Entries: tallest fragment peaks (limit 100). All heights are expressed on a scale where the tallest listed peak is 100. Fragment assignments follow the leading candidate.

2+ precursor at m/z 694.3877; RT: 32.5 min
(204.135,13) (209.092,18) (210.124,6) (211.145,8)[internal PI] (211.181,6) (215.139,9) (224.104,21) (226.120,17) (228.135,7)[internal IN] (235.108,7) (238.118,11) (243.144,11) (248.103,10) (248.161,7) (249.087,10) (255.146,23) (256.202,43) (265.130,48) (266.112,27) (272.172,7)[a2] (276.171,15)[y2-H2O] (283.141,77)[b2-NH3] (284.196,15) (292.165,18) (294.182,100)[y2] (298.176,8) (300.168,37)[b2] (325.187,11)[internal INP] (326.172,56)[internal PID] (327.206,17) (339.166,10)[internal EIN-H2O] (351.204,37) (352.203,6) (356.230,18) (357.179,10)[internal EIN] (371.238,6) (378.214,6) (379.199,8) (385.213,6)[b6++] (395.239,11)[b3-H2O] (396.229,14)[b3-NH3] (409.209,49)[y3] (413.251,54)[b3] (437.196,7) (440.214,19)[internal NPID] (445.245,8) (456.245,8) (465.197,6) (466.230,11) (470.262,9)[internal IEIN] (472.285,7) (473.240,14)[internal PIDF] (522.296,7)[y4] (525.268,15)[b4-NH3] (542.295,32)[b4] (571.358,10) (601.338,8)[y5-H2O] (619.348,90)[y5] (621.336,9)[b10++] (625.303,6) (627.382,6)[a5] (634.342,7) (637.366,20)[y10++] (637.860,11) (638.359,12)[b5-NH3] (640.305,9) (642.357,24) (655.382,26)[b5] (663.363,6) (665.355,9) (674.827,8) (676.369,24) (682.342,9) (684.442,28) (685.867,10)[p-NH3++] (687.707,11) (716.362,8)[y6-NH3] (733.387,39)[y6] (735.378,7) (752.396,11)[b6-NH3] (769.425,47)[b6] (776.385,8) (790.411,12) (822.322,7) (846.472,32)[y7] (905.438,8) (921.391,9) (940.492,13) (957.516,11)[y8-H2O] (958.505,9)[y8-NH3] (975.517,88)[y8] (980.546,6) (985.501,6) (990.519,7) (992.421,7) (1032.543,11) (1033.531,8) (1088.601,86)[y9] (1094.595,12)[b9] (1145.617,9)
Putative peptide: NK[Carbamidomethyl]IEINPIDFK
Match probability: 0.50
Alternative assignments: [Carbamidomethyl]-NKIEINPIDFK [0.20]
Neutral mass: 1386.761 Da

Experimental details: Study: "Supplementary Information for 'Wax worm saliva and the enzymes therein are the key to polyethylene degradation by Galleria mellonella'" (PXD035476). Species sampled: Galleria mellonella. Proteins were subjected to digestion with trypsin. Spectra were acquired on Q Exactive HF.